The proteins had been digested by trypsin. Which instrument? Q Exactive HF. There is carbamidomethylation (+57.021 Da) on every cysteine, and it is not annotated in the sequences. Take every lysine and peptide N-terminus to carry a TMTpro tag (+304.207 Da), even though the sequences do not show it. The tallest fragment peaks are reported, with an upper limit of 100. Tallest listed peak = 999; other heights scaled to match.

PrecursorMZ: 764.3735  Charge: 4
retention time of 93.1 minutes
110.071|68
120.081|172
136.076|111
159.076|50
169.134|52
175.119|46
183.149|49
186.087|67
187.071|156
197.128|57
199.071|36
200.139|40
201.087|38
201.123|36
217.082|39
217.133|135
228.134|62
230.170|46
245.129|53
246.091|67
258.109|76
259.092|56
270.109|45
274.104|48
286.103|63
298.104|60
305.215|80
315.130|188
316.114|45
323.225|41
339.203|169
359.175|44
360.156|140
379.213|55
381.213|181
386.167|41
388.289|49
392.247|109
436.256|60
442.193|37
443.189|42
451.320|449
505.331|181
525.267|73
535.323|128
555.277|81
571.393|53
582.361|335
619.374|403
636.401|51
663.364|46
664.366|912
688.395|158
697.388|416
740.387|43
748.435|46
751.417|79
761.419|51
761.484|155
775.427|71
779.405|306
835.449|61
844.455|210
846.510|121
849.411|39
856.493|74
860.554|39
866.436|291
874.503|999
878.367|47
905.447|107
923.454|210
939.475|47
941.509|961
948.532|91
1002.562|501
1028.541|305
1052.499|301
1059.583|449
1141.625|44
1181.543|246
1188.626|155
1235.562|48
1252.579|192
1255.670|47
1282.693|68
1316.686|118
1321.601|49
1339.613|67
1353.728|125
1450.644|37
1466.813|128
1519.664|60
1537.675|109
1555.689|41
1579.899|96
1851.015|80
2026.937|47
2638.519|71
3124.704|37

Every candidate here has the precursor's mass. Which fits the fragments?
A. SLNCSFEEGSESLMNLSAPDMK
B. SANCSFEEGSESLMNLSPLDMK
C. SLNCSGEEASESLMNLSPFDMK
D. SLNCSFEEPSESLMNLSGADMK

Answer: C
Tally of matched b and y ions: 8 for A, 4 for B, 20 for C and 8 for D.

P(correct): 99%
Labelled peaks:
120.081 → imm(F)
159.076 → internal AS
187.071 → internal GE
199.071 → internal SE-H2O
200.139 → internal LN-CO
201.087 → internal EA
201.123 → internal SL
217.082 → internal SE
217.133 → internal PF-CO
228.134 → internal LN
245.129 → internal PF
246.091 → internal MN
259.092 → internal EE
274.104 → internal SGE
298.104 → internal GEE-H2O
305.215 → intact tag
316.114 → internal GEE
359.175 → internal LMN
360.156 → internal PFD
392.247 → b1+
451.320 → y1+
505.331 → b2+
582.361 → y2+
619.374 → b3+
697.388 → y3+
779.405 → b4+
844.455 → y4+
849.411 → b5-NH3+
866.436 → b5+
905.447 → b6-H2O+
923.454 → b6+
941.509 → y5+
1028.541 → y6+
1052.499 → b7+
1141.625 → y7+
1181.543 → b8+
1235.562 → b9-NH3+
1252.579 → b9+
1255.670 → y8+
1321.601 → b10-H2O+
1339.613 → b10+
1450.644 → b11-H2O+
1537.675 → b12-H2O+
1555.689 → b12+
2026.937 → b16+